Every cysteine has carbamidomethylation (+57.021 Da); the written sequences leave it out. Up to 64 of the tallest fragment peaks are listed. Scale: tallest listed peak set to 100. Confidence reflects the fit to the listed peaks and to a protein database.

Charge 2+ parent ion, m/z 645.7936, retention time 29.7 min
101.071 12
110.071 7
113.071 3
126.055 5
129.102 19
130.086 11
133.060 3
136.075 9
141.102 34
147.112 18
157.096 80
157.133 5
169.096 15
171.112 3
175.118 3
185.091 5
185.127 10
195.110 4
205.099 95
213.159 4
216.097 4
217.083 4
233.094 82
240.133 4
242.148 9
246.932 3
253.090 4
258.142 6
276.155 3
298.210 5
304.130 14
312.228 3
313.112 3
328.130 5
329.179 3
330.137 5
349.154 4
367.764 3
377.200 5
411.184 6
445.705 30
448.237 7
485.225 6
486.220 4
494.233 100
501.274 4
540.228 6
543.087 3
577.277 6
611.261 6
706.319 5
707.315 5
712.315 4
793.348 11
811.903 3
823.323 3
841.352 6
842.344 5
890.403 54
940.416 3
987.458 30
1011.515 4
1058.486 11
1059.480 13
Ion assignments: 494.233 is y9^2+, 205.099 is a2, 233.094 is b2, 157.096 is int PS-28, 890.403 is y8, 141.102 is int AP-28, 445.705 is y8^2+, 987.458 is y9, 129.102 is y1-18, 147.112 is y1, 169.096 is int AP, 304.130 is b3, 1059.480 is y10 iso1, 793.348 is y7, 130.086 is y1-17, 1058.486 is y10, 448.237 is y4, 577.277 is y5, 411.184 is int PPSE, 485.225 is y9-18^2+, 258.142 is y2-18, 540.228 is int PPSEE, 611.261 is int PPSEEA, 377.200 is y3, 185.091 is int PS, 706.319 is y6, 195.110 is int PP, 276.155 is y2
Best match: TMAPPSEEATEK [0.99]
PTMs: none
Elemental formula: C53H87N13O22S
Calculated mass: 1289.5809 Da
Mass error: -6.4 ppm
Backbone bonds with an ion: 10 of 11
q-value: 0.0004
Measured neutral mass: 1289.573 Da

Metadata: Digestion of the proteins employed trypsin. Instrument = Q Exactive; fragmentation = HCD.